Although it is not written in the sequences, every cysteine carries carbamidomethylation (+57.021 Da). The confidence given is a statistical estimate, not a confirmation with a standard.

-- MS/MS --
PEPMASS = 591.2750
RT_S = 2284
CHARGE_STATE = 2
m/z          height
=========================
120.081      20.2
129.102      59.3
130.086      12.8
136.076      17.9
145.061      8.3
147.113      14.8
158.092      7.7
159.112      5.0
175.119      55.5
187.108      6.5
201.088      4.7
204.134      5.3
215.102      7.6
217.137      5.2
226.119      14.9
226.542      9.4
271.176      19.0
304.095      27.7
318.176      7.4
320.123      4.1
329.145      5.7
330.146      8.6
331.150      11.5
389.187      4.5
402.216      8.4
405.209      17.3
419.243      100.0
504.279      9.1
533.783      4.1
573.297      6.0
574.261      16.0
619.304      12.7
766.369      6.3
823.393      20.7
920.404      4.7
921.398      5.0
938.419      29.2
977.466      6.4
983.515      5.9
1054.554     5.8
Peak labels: 129.102 [y1-H2O], 938.419 [y9], 823.393 [y8], 120.081 [immonium F], 405.209 [y4], 226.119 [b3-H2O], 147.113 [y1], 130.086 [y1-NH3], 619.304 [y6], 504.279 [y5], 145.061 [b2], 318.176 [y3], 187.108 [y2-NH3], 766.369 [y7], 204.134 [y2], 921.398 [y9-NH3], 920.404 [y9-H2O], 320.123 [internal-DGF]
Rank 1: GSVDGFDVSNGK (confidence 99%)
Mods: none; Chemical formula: C49H76N14O20; Calculated mass: 1180.5360 Da; Intensity explained: 43%; Backbone bonds with an ion: 10 of 11; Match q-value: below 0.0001; Organism: Fervidobacterium pennivorans; Measured neutral mass: 1180.535 Da; Cleavage: one end was not made by the enzyme

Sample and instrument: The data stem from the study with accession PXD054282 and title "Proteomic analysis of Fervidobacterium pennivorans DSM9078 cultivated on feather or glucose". Taxonomy: Fervidobacterium pennivorans DSM 9078. Recorded for this sample: strain: DSM 9078; genome: CP003260. Digestion was done with trypsin. The instrument in this experiment was Orbitrap Exploris 480.